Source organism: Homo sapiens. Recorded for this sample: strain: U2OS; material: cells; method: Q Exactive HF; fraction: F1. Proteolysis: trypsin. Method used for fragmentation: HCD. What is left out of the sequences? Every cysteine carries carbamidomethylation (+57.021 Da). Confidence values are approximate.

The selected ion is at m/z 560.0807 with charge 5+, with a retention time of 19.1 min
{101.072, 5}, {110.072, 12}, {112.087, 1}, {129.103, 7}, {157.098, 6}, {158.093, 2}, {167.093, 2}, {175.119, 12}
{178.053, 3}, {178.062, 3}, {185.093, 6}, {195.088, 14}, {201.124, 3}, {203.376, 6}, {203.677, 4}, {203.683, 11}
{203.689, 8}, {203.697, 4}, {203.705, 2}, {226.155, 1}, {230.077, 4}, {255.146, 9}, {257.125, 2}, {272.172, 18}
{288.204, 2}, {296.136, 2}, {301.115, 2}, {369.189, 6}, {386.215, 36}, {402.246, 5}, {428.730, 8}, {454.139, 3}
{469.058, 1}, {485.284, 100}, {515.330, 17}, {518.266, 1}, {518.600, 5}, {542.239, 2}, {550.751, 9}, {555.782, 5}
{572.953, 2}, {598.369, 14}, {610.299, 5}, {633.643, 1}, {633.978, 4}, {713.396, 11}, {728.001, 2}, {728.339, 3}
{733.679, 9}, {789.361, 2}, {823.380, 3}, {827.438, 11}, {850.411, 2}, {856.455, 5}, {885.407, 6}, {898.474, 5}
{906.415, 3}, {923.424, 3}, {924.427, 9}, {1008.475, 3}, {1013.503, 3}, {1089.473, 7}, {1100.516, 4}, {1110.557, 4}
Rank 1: PSGQTEREPKPGPSHNQAANDIVNPR
How sure: probable, 90%
Also possible: none found
Mods: none
Chemical formula: C116H186N40O41
Error: -1.0 ppm
Matched intensity: 62%
Backbone bonds with an ion: 12 of 25
Organism: Homo sapiens
Neutral mass: 2795.367 Da
Marked peaks: 175.12 -> y1 +R; 272.17 -> y2 +P; 386.22 -> y3 +N; 485.28 -> y4 +V; 598.37 -> y5 +I; 713.40 -> y6 +D; 827.44 -> y7 +N; 898.47 -> y8 +A; 185.09 -> b2 +PS; 885.41 -> b8; 1110.56 -> b10 +PK; 555.78 -> b10²⁺; 850.41 -> b16²⁺; 633.64 -> b18³⁺ +QA; 733.68 -> b21³⁺ +AND; 158.09 -> y1-NH3; 255.15 -> y2-NH3; 369.19 -> y3-NH3; 157.10 -> a2; 226.16 -> internal PK; 230.08 -> internal ND; 257.13 -> internal AAN; 301.12 -> internal AND; 101.07 -> Q immonium; 110.07 -> H immonium; 112.09 -> R-NH3 immonium